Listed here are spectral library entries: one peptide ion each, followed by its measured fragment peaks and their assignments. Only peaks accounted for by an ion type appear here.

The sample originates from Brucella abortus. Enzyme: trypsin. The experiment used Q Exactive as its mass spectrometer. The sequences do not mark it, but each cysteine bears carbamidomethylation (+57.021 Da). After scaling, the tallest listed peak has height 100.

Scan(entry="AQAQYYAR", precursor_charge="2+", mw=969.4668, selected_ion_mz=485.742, mzs=np.array([136.076, 158.093, 172.108, 175.120, 182.092, 183.077, 200.104, 229.129, 246.157, 271.141, 363.167, 392.193, 409.222, 477.224, 555.253, 572.280, 683.316, 700.343, 754.351, 771.380, 882.411, 899.446]), intensities=np.array([5, 2, 4, 13, 1, 28, 39, 5, 9, 6, 7, 5, 12, 1, 4, 28, 10, 22, 4, 100, 17, 1]), assignment=["Imm-Y", "y1-NH3", "a2", "y1", "b2-H2O", "b2-NH3", "b2", "y2-NH3", "y2", "b3", "internal-AQY", "y3-NH3", "y3", "prec-NH3++", "y4-NH3", "y4", "y5-NH3", "y5", "y6-NH3", "y6", "y7-NH3", "y7"])
Estimated confidence: confident, 99%